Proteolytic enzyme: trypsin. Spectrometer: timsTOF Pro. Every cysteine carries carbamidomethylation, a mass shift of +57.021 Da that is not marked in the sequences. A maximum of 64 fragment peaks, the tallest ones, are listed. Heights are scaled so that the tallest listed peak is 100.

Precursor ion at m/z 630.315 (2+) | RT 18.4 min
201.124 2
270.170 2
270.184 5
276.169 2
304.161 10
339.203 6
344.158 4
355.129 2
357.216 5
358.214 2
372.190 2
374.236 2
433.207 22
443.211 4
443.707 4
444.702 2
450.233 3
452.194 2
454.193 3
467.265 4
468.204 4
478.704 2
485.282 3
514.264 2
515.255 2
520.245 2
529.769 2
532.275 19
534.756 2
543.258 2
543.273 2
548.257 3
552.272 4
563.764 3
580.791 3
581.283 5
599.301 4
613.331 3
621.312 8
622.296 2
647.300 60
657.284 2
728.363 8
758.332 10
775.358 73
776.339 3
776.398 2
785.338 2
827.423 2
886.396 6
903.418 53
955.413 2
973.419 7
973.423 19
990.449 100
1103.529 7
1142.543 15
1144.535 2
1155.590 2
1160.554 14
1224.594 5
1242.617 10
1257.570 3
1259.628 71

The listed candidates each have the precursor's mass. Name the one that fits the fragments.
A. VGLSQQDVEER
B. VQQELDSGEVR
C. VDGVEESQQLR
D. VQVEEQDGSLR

Answer: A

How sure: 99%
Matched peaks: 304.161 y2+ +ER | 433.207 y3+ +E | 532.275 y4+ +V | 647.300 y5+ +D | 775.358 y6+ +Q | 903.418 y7+ +Q | 990.449 y8+ +S | 1103.529 y9+ +L | 552.272 y9++ | 1160.554 y10+ +G | 580.791 y10++ | 270.184 b3+ +VGL | 357.216 b4+ +S | 613.331 b6+ +QQ | 728.363 b7+ +D | 827.423 b8+ +V | 514.264 y4-H2O+ | 515.255 y4-NH3+ | 758.332 y6-NH3+ | 886.396 y7-NH3+ | 443.211 y7-H2O++ | 443.707 y7-NH3++ | 973.423 y8-NH3+ | 543.258 y9-H2O++ | 1142.543 y10-H2O+ | 339.203 b4-H2O+ | 467.265 b5-H2O+ | 621.312 precursor-H2O++ | 1259.628 precursor+ | 201.124 int. LS | 344.158 int. SQQ